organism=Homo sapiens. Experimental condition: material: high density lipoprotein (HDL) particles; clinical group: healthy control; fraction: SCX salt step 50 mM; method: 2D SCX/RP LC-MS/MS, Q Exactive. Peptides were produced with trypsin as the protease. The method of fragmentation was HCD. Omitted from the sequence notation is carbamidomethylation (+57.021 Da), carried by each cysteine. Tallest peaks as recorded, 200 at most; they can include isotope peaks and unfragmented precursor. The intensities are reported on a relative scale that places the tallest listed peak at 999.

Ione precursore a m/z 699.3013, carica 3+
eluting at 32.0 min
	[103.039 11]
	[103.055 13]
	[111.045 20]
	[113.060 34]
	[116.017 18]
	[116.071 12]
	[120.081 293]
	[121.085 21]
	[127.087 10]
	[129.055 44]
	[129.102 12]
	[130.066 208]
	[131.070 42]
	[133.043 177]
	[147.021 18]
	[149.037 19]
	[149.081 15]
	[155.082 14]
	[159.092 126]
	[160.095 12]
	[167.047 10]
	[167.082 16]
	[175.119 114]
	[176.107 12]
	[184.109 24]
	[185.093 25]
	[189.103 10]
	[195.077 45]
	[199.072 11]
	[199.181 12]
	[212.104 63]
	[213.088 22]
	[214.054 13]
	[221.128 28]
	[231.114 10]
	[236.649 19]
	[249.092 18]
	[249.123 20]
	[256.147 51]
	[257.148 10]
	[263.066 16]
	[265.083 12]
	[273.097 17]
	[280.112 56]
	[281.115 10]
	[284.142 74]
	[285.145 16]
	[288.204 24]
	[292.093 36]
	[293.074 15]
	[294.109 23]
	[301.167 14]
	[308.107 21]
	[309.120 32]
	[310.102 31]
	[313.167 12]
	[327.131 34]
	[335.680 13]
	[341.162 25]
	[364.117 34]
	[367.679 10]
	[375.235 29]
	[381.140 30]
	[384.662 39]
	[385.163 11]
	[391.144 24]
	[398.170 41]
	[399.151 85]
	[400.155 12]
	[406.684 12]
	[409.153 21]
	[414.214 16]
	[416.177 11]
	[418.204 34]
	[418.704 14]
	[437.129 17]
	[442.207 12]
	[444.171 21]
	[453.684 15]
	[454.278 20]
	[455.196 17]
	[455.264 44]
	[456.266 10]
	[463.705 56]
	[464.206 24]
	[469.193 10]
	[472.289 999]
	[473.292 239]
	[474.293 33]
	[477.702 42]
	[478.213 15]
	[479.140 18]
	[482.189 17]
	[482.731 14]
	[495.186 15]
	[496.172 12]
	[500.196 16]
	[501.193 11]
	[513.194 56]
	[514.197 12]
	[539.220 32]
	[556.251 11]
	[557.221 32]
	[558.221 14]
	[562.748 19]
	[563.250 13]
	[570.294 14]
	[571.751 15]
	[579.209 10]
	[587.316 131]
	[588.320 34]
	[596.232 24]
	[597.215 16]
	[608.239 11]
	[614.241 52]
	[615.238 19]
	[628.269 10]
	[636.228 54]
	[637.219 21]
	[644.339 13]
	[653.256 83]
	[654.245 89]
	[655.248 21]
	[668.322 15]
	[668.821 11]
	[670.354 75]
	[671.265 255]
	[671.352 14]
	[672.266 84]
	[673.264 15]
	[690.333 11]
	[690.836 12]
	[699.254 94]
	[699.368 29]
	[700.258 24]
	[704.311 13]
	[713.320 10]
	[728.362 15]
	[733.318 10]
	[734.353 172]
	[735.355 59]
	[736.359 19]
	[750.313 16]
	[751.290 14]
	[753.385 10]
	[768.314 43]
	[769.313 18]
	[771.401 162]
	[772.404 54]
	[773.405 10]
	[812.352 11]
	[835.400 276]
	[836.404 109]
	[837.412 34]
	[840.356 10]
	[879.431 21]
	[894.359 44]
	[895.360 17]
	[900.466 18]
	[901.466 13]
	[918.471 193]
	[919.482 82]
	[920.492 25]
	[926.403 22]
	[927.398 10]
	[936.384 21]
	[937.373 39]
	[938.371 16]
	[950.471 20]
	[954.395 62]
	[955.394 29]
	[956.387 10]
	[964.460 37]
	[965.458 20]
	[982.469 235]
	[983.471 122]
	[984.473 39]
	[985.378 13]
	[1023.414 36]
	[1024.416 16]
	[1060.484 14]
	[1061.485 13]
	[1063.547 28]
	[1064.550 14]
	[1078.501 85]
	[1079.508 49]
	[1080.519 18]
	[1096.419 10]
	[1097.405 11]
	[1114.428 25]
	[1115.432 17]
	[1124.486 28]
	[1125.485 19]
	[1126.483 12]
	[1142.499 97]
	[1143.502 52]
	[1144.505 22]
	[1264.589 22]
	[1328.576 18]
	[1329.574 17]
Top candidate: NPDADTGPWCFTM[Oxidation]DPSIR, very high, 99%
PTMs: oxidation on M13 | Precursor mass error: +2.2 ppm | Share of listed intensity explained: 80% | Cleavages seen: 16 of 17 | Organism: Homo sapiens | Observed mass: 2094.882 Da | Order taken from the database: N1-P2
Assignments:
472.289	y4+
120.081	immonium F
835.400	y7+
671.265	b7+
473.292	y4+ isotope
982.469	y8+
918.471	y8-CH4SO+
133.043	immonium C(cam)
734.353	y6+
771.401	y7-CH4SO+
587.316	y5+
159.092	immonium W
983.471	y8+ isotope
175.119	y1+
836.404	y7+ isotope
1142.499	y9+
654.245	b7-NH3+
1078.501	y9-CH4SO+
399.151	internal PDAD
672.266	b7+ isotope
653.256	b7-H2O+
919.482	y8-CH4SO+ isotope
670.354	y6-CH4SO+
284.142	internal PW
212.104	b2+
954.395	b9+
735.355	y6+ isotope
513.194	b5+
280.112	internal CF-CO
772.404	y7-CH4SO+ isotope
614.241	b6+
1143.502	y9+ isotope
256.147	internal PW-CO
1079.508	y9-CH4SO+ isotope
195.077	b2-NH3+
455.264	y4-NH3+
768.314	b8+
398.170	b4+
937.373	b9-NH3+
984.473	y8+ 2nd isotope
964.460	y8-H2O+
418.204	y7++
588.320	y5+ isotope
837.412	y7+ 2nd isotope
327.131	b3+
364.117	internal TM[Oxidation]D
474.293	y4+ 2nd isotope
557.221	internal PDADTG
309.120	b3-H2O+
310.102	b3-NH3+
381.140	b4-NH3+
375.235	y3+
955.394	b9+ isotope
1124.486	y9-H2O+
221.128	internal FT-CO
1114.428	b10+
341.162	internal GPW
185.093	internal PS
920.492	y8-CH4SO+ 2nd isotope
596.232	b6-H2O+
288.204	y2+
184.109	a2+
391.144	internal CFT-H2O
926.403	a9+
213.088	internal PD
1264.589	y10-CH4SO+
1144.505	y9+ 2nd isotope
655.248	b7-NH3+ isotope
444.171	internal PWC
121.085	immonium F isotope
409.153	internal CFT
936.384	b9-H2O+
308.107	internal CF
454.278	y4-H2O+
965.458	y8-H2O+ isotope
249.123	internal FT
736.359	y6+ 2nd isotope
562.748	y9-H2O++
236.649	y4++
1125.485	y9-H2O+ isotope
1328.576	y10+
249.092	internal TM[Oxidation]
769.313	b8+ isotope
1080.519	y9-CH4SO+ 2nd isotope
1329.574	y10+ isotope
1115.432	b10+ isotope
750.313	b8-H2O+
597.215	b6-NH3+
938.371	b9-NH3+ isotope
500.196	internal PDADT
167.082	internal PS-H2O
285.145	internal PW isotope
571.751	y9++
495.186	b5-H2O+
673.264	b7+ 2nd isotope
671.352	y6-CH4SO+ isotope
751.290	b8-NH3+
558.221	internal PDADTG isotope
418.704	y7++ isotope
155.082	internal GP
570.294	y5-NH3+
482.731	y8-H2O++
704.311	y11-H2O++
563.250	y9-H2O++ isotope
335.680	y6-CH4SO++
496.172	b5-NH3+
514.197	b5+ isotope
442.207	internal TGPW
1126.483	y9-H2O+ 2nd isotope
400.155	internal PDAD isotope
160.095	immonium W isotope
501.193	internal GPWC
1097.405	b10-NH3+
733.318	y12-NH3++
927.398	a9+ isotope
281.115	internal CF-CO isotope
713.320	y11++
773.405	y7-CH4SO+ 2nd isotope
127.087	internal GP-CO
367.679	y6++
456.266	y4-NH3+ isotope
231.114	internal FT-H2O
1096.419	b10-H2O+
257.148	internal PW-CO isotope